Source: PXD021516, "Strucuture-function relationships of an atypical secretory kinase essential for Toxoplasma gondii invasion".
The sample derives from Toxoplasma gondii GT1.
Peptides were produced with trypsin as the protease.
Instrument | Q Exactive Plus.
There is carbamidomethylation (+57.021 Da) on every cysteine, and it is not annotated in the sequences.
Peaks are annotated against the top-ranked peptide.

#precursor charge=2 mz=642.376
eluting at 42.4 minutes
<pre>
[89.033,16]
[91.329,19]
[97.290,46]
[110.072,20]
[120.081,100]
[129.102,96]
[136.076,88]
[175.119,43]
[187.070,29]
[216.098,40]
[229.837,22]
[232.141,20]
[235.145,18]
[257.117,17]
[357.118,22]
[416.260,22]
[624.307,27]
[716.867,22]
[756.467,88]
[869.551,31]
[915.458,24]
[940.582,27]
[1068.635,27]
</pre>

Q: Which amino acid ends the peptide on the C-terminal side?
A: Arginine (R)

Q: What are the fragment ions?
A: y1 +R at 175.119, y3 +LQ at 416.260, y6 +LQV at 756.467, y7 +L at 869.551, y8 +A at 940.582, y9 +Q at 1068.635, b2 +SQ at 216.098

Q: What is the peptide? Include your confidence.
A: SQQALLQVLQR
Estimated confidence: near certain, 99%
Could also be: -

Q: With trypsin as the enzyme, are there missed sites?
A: Zero.

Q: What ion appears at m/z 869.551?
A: That peak, m/z 869.551, is y7: the last 7 residues (LLQVLQR), charge 1+.

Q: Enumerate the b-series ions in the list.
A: b2.